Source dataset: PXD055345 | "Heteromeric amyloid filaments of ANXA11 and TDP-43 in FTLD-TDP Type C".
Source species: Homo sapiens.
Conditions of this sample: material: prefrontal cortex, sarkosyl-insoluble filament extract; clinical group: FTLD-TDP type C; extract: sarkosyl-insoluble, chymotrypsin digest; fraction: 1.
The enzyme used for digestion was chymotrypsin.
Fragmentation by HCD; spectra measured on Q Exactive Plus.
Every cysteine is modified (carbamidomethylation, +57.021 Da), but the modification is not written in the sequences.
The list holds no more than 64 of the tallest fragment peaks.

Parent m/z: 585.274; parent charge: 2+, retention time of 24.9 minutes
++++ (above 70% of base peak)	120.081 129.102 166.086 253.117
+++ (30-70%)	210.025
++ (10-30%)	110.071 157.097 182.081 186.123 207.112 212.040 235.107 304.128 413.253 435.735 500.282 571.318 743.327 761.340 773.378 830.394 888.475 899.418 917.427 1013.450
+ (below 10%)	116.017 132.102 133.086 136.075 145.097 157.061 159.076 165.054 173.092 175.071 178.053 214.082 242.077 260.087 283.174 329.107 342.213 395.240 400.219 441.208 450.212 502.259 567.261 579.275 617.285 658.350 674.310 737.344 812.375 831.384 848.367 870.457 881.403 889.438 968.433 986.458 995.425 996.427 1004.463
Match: GVGKASASDGSSF
Confidence in the match: secure, 99%
PTMs: none
Molecular formula: C48H76N14O20
From protein: Golgi-associated plant pathogenesis-related protein 1 (GLIPR2, Q9H4G4)
Position in protein: 116-128
Measured neutral mass: 1168.533 Da
Order not shown by the fragments: G1-V2, G3-K4
Peak identities: a_2 at 129.10, y_1 at 166.09, y_2 at 253.12, immonium F at 120.08, b_2 at 157.10, b_10 at 830.39, a_3 at 186.12, b_11-18 at 899.42, b_11 at 917.43, y_11 at 1013.45, y_2-18 at 235.11, b_7 at 571.32, b_9 at 773.38, b_5 at 413.25, b_6 at 500.28, internal-SS at 175.07, b_12 at 1004.46, b_8 at 658.35, b_12-18 at 986.46, y_11-17 at 996.43, internal-SS-18 at 157.06, b_11-18^2 at 450.21, internal-AS at 159.08, internal-SDG at 260.09, internal-SDG-18 at 242.08, b_5-18 at 395.24, a_11 at 889.44, b_4 at 342.21